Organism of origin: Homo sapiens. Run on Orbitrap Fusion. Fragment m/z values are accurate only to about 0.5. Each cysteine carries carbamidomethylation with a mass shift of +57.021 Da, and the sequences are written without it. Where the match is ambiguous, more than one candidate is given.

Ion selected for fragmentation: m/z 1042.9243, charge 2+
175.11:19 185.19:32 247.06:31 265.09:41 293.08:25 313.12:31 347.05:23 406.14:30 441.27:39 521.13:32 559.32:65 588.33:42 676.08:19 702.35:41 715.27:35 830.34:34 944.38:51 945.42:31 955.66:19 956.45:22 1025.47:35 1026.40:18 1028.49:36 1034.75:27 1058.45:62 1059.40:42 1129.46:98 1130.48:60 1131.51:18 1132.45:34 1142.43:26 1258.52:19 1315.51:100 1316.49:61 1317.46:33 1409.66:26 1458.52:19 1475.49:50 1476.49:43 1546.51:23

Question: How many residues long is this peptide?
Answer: Residues: 17.

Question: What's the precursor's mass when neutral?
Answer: Taking the proton mass 1.00728 off the m/z and then multiplying by 2 gives 2083.834 Da.

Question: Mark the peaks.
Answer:
185.19,y1 +R(+10.01)
313.12,y2 +Q
441.27,y3 +Q
588.33,y4 +F
702.35,y5 +N
830.34,y6 +Q
944.38,y7 +N
1058.45,y8 +N
1129.46,y9 +A
1258.52,y10 +E
1315.51,y11 +G
1475.49,y12 +C
1546.51,y13 +A
293.08,b2 +EY
1458.52,y12-17
406.14,b3-18
521.13,b4-18
265.09,a2
1034.75,precursor-17(2+)
945.42,y7+i
1059.40,y8+i
1130.48,y9+i
1316.49,y11+i
1476.49,y12+i

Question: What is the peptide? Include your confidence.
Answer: EYMDACGEANNQNFQQR(+10.01)
Match probability: 99%
Lower-ranked matches: none found

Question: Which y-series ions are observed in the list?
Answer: y1, y2, y3, y4, y5, y6, y7, y8, y9, y10, y11, y12 and y13.